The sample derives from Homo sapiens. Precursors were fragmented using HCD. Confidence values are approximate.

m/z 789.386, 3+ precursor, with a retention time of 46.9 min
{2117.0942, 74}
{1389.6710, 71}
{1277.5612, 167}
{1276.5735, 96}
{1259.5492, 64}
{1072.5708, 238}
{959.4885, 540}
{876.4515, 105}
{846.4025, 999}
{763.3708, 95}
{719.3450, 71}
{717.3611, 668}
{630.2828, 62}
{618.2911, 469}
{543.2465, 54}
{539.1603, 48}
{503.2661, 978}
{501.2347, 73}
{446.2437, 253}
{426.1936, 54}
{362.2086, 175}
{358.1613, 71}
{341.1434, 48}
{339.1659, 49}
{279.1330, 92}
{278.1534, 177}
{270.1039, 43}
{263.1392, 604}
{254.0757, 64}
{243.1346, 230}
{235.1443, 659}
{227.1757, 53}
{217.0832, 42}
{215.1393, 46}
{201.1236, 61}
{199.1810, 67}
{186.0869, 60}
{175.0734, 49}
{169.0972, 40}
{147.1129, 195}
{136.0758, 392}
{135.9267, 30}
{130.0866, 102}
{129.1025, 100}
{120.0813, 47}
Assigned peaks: 846.4025 y8; 503.2661 y5; 717.3611 y7; 235.1443 a2; 263.1392 b2; 959.4885 y9; 618.2911 y6; 136.0758 Y immonium; 446.2437 y4; 1072.5708 y10; 243.1346 int. LE; 147.1129 y1; 278.1534 y2; 362.2086 b3; 1277.5612 b12-NH3; 876.4515 b8; 130.0866 y1-NH3; 129.1025 y1-H2O; 1276.5735 b12-H2O; 358.1613 int. LED; 199.1810 int. LL-CO; 201.1236 int. SL; 186.0869 int. GQ; 227.1757 int. LL; 175.0734 int. SS; 341.1434 int. DGPA; 215.1393 int. LE-CO; 217.0832 int. SE; 169.0972 int. PA
Proposed sequence: YVVSEGQLEDSSLLEVDGPAMK
How sure: 0.99
Theoretical neutral mass: 2365.1359 Da | Protein: CASP8 and FADD-like apoptosis regulator (CFLAR, O15519) | Protein positions: 360-381 | Species: Homo sapiens | Neutral mass: 2365.136 Da